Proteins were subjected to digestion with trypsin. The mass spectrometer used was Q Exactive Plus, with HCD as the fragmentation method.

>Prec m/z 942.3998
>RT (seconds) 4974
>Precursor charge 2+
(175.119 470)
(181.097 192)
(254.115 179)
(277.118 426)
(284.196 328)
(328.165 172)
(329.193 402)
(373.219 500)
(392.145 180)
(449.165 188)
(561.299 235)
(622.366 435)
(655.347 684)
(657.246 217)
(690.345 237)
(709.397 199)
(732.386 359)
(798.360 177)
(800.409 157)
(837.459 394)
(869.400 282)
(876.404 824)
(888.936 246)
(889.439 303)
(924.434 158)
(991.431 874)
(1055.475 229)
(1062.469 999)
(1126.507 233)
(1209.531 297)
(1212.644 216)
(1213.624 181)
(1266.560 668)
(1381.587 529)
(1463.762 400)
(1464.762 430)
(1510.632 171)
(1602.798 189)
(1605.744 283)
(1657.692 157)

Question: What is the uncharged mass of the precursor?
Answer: The neutral mass is 1882.785 Da, from (m/z − 1.00728) × 2.

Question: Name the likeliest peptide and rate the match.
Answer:
  EPFEDGFAN[Deamidated]GEESTPTR (99%)

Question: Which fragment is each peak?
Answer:
m/z 175.119: y(1)
m/z 277.118: int. FE
m/z 373.219: y(3)
m/z 392.145: int. FED
m/z 449.165: int. FEDG
m/z 561.299: y(5)
m/z 657.246: b(6)-H2O
m/z 690.345: y(6)
m/z 876.404: y(8)
m/z 991.431: y(9)
m/z 1062.469: y(10)
m/z 1209.531: y(11)
m/z 1266.560: y(12)
m/z 1381.587: y(13)
m/z 1510.632: y(14)
m/z 1657.692: y(15)

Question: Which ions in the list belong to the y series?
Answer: y1, y3, y5, y6, y8, y9, y10, y11, y12, y13, y14 and y15.

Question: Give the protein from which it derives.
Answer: Solute carrier family 12 member 2 (Slc12a2, P55012), residues 246 to 262.